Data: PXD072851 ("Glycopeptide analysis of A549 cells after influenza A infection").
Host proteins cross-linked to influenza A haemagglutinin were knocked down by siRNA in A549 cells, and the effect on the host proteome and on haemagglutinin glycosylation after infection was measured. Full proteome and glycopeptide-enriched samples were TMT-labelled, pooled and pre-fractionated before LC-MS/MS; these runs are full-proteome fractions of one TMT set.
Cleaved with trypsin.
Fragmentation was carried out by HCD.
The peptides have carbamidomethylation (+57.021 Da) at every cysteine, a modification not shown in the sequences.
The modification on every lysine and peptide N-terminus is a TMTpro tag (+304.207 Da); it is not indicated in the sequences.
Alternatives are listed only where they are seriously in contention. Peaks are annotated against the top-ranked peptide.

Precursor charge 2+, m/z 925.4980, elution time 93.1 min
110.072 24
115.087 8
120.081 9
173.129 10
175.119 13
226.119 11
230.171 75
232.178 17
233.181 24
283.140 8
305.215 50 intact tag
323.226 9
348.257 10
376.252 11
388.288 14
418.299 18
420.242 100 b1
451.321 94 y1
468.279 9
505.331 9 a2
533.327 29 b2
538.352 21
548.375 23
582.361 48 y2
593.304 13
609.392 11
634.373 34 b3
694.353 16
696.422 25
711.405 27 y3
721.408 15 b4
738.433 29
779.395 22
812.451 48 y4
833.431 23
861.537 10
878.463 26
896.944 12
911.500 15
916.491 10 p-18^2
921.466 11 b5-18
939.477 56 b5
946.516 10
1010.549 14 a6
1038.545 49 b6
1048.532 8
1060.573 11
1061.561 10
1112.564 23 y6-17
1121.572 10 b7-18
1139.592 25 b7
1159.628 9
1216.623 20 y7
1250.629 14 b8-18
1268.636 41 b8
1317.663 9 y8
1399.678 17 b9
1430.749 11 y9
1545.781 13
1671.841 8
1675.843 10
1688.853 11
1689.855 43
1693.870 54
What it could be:
1. DLTSW[Dioxidation]VTEMK - 0.90
Theoretical neutral mass: 1848.9788 Da
Precursor error: +1.4 ppm
Share of listed intensity explained: 52%
Cleavages seen: 9 of 9
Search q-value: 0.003
Neutral mass: 1848.981 Da